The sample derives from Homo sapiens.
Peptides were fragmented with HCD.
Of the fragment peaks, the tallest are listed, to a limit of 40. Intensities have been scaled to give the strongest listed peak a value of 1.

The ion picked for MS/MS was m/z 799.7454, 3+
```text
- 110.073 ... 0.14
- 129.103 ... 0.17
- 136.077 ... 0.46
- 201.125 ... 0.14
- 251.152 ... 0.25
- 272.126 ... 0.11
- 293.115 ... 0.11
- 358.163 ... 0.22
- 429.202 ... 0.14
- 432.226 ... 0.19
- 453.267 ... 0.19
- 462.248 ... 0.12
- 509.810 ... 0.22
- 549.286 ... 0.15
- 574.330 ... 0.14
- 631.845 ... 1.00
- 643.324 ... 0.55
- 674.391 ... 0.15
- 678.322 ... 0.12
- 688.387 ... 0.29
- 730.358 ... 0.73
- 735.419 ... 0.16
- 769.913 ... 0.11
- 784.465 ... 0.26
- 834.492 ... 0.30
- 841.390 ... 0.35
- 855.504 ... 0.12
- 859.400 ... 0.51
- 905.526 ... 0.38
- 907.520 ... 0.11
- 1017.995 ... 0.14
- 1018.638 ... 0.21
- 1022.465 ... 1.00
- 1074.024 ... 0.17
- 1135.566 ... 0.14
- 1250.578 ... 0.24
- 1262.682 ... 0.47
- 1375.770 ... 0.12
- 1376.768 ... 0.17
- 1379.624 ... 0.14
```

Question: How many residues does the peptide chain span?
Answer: Its length is 20 residues.

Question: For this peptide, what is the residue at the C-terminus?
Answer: That is tyrosine (Y).

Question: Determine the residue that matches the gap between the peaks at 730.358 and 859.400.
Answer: The gap comes to 129.042. The residue that fits is glutamate (E), residue mass 129.043.

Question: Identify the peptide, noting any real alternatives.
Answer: IKHENIVALEDIYESPNHLY
How sure: secure, 99%

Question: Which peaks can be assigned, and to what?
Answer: y8 1022.47, b11++ 631.85, y6 730.36, y5 643.32, y7 859.40, b11 1262.68, Imm-Y 136.08, b8 905.53, y7-H2O 841.39, b7 834.49, b12++ 688.39, internal HL 251.15, y10 1250.58, internal LED 358.16, b9++ 509.81, y3 432.23, b8++ 453.27, b12 13C 1376.77, b6 735.42, y11 1379.62, internal ALED 429.20, Imm-H 110.07, b10++ 574.33, b12 1375.77, internal PNHL 462.25, internal YE 293.12, b13++ 769.91

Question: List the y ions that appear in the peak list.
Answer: y3, y5, y6, y7, y8, y10 and y11.

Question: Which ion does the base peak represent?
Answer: m/z 1022.465 is assigned as y8, that is, the last 8 residues (YESPNHLY), charge 1+.

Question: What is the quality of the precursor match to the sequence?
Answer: m/z calculated: 799.7410. Resulting error: +5.5 ppm.

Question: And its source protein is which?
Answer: Calcium/calmodulin-dependent protein kinase type 1D (CAMK1D, Q8IU85), residues 76 to 95.